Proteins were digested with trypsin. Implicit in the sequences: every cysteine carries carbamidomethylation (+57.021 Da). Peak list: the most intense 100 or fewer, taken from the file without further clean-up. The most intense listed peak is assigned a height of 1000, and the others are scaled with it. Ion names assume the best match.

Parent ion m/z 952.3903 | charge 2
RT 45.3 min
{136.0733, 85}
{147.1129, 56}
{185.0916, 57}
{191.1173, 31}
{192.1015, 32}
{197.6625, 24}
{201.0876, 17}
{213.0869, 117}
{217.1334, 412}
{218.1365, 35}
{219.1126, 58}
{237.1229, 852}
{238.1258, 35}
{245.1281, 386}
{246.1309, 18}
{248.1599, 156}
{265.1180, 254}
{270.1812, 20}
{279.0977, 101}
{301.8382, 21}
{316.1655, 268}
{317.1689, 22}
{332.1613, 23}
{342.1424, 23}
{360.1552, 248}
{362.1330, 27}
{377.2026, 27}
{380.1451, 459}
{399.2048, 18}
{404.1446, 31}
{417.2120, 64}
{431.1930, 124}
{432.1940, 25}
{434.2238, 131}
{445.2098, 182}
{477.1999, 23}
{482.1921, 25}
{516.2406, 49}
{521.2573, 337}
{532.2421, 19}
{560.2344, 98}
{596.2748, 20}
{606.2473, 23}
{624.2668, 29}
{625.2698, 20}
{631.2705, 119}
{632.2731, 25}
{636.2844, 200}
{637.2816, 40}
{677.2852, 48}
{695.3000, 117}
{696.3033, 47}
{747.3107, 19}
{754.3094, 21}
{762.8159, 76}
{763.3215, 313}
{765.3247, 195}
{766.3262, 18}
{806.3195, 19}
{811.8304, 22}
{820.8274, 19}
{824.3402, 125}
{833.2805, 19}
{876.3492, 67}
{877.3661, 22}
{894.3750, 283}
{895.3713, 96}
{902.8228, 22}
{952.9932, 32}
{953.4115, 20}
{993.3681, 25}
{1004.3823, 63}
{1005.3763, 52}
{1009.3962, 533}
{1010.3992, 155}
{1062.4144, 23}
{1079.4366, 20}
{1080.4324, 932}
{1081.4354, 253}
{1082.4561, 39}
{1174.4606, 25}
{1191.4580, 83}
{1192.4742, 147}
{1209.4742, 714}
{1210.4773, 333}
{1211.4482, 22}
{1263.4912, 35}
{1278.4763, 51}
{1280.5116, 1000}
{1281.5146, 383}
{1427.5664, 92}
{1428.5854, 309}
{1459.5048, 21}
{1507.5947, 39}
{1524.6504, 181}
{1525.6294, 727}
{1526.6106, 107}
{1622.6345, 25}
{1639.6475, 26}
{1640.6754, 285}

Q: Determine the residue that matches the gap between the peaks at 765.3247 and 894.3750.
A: The match is glutamate (E): gap 129.0503, residue mass 129.0426.

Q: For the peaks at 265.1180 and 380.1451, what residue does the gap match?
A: Gap: 115.0271 | Match: aspartate (D) | Residue mass: 115.0269

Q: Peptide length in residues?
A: 17 residues long.

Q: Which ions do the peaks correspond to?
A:
m/z 147.11: y1 +K
m/z 248.16: y2 +T
m/z 377.20: y3 +Q(+0.98)
m/z 434.22: y4 +G
m/z 521.26: y5 +S
m/z 636.28: y6 +D
m/z 765.32: y7 +E
m/z 894.38: y8 +E
m/z 1009.40: y9 +D
m/z 1080.43: y10 +A
m/z 1209.47: y11 +E
m/z 1280.51: y12 +A
m/z 1427.57: y13 +F
m/z 762.82: y14(2+) +P
m/z 1639.65: y15 +D
m/z 265.12: b2 +TY
m/z 380.15: b3 +D
m/z 477.20: b4 +P
m/z 624.27: b5 +F
m/z 695.30: b6 +A
m/z 824.34: b7 +E
m/z 747.31: y7-H2O
m/z 876.35: y8-H2O
m/z 1062.41: y10-H2O
m/z 1191.46: y11-H2O
m/z 1263.49: y12-NH3
m/z 1507.59: y14-NH3
m/z 754.31: y14-NH3(2+)
m/z 1622.63: y15-NH3
m/z 362.13: b3-H2O
m/z 677.29: b6-H2O
m/z 877.37: b8-H2O
m/z 237.12: a2
m/z 596.27: a5
m/z 185.09: internal DP-CO
m/z 191.12: internal FA-CO
m/z 201.09: internal AE
m/z 213.09: internal DP
m/z 217.13: internal PF-CO
m/z 219.11: internal FA
m/z 245.13: internal PF
m/z 279.10: internal YD
m/z 316.17: internal PFA
m/z 360.16: internal DPF
m/z 431.19: internal DPFA
m/z 445.21: internal PFAE
m/z 631.27: internal PFAEAD
m/z 136.07: imm(Y)
m/z 218.14: internal PF-CO M+1
m/z 238.13: a2 M+1
m/z 246.13: internal PF M+1
m/z 317.17: internal PFA M+1
m/z 432.19: internal DPFA M+1
m/z 625.27: b5 M+1
m/z 632.27: internal PFAEAD M+1
m/z 696.30: b6 M+1
m/z 766.33: y7 M+1
m/z 895.37: y8 M+1
m/z 1010.40: y9 M+1
m/z 1081.44: y10 M+1
m/z 1210.48: y11 M+1
m/z 1281.51: y12 M+1

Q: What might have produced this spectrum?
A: TYDPFAEADEEDSGQ(+0.98)TK
Estimated probability: 0.99
Other candidates: none

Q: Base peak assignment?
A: You are looking at y12 at m/z 1280.5116, which corresponds to the last 12 residues (AEADEEDSGQTK), charge 1+.